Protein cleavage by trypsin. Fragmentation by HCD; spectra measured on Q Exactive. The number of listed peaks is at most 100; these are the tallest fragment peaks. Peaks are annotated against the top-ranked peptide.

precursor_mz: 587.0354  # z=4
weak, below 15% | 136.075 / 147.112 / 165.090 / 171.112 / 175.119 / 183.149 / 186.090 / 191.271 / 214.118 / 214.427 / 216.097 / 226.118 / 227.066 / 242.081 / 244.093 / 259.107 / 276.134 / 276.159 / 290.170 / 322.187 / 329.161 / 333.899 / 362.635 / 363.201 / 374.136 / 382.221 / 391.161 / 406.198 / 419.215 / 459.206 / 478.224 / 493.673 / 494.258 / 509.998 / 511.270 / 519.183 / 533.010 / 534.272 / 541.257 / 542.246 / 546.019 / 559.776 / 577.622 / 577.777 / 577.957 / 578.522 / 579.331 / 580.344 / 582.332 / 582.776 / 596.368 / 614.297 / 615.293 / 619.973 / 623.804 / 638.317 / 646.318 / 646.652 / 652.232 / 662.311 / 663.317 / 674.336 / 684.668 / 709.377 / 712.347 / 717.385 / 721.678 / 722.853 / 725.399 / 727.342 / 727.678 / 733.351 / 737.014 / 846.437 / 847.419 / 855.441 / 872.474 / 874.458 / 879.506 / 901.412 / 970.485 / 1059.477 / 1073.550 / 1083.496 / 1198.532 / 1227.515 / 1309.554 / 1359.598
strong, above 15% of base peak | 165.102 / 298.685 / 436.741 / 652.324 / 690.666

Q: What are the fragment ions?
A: 175.119 = y1; 596.368 = y5; 298.685 = y5 2+; 725.399 = y6; 872.474 = y7; 436.741 = y7 2+; 494.258 = y8 2+; 559.776 = y9 2+; 623.804 = y10 2+; 722.853 = y12 2+; 619.973 = y15 3+; 652.324 = y16 3+; 690.666 = y17 3+; 733.351 = y18 3+; 276.134 = b2; 391.161 = b3; 901.412 = b7; 614.297 = b10 2+; 579.331 = y5-NH3; 290.170 = y5-NH3 2+; 855.441 = y7-NH3; 615.293 = y10-NH3 2+; 259.107 = b2-NH3; 374.136 = b3-NH3; 541.257 = b9-H2O 2+; 582.776 = precursor-NH3 4+; 216.097 = internal-QD-CO; 226.118 = internal-PQ; 244.093 = internal-QD; 382.221 = internal-PQR

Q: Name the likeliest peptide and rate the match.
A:
1. FQDPQREPTQMDFEPPRAR	0.99

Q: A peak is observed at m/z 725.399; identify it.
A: At m/z 725.399 the ion is y6, which denotes the last 6 residues (EPPRAR), charge 1+.

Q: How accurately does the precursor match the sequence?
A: Theoretical m/z 587.0327; mass error +4.5 ppm.

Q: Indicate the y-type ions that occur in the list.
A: y1, y5, y6, y7, y8, y9, y10, y12, y15, y16, y17 and y18.

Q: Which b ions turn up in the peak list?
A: b2, b3, b7 and b10.